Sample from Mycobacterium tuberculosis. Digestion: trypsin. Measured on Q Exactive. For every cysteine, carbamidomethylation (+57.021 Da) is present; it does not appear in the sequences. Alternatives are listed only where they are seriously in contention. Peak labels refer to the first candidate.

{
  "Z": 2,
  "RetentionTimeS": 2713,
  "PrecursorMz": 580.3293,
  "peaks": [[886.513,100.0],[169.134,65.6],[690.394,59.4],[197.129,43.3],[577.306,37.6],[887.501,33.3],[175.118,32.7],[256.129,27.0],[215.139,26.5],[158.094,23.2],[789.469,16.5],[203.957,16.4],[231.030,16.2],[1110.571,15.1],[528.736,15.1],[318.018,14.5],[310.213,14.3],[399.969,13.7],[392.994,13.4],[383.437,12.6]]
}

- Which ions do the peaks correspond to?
  * 175.118 = y1 +R
* 577.306 = y5
* 690.394 = y6 +I
* 886.513 = y8 +PV
* 158.094 = y1-NH3
* 256.129 = b3-H2O
* 169.134 = int(VP-CO)
* 197.129 = int(VP)
* 310.213 = int(PVI)

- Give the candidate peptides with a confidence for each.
  SSVPVIMVTAR (prob. 0.99)

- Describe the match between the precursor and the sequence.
  The error is +0.8 ppm relative to the theoretical m/z of 580.3288.

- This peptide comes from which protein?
  Sensory transduction protein RegX3 (regX3, P9WGL9), residues 71 to 81.